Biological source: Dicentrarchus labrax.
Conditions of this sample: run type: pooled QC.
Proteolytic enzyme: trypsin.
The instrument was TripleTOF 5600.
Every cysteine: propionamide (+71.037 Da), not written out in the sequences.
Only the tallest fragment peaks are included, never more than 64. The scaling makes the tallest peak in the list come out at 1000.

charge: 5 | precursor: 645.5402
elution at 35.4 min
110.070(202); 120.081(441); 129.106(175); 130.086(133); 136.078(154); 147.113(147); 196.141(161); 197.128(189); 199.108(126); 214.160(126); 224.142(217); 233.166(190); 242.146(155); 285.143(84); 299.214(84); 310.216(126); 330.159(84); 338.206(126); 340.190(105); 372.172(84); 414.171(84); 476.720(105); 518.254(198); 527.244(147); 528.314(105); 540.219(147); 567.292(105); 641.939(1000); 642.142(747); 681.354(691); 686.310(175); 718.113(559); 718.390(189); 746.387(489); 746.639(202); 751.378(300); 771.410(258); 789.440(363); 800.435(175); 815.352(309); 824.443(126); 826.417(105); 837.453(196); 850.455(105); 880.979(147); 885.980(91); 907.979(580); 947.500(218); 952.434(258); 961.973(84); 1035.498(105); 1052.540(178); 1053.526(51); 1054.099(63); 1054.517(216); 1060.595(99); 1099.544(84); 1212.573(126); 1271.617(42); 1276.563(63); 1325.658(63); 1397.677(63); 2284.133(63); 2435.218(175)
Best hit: QLLFTADDRIKPCIGGVILFHETM[Oxidation]YQK
P(correct): 0.90
Could also be: none in contention
PTMs: oxidation on M24; Chemical formula: C146H231N37O41S2; Theoretical neutral mass: 3222.6570 Da; Error: +2.4 ppm; Cleavages seen: 10 of 26; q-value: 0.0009; Order taken from the database: Q1-L2, L3-D7, D8-K11, P12-C13, I14-V17, L19-F20, T23-Q26
Interpreted peaks:
* 110.070 = immonium H
* 120.081 = immonium F
* 130.086 = y1-NH3
* 136.078 = immonium Y
* 147.113 = y1
* 224.142 = b2-H2O
* 242.146 = b2
* 338.206 = b3-NH3
* 414.171 = internal FHE
* 476.720 = y7++
* 641.939 = precursor-H2O^5
* 642.142 = precursor-NH3^5
* 686.310 = y5
* 771.410 = b7-H2O
* 815.352 = y6
* 826.417 = y14++
* 952.434 = y7
* 961.973 = y16++
* 1054.099 = b19-H2O++
* 1212.573 = y9
* 1325.658 = y10
* 2435.218 = y20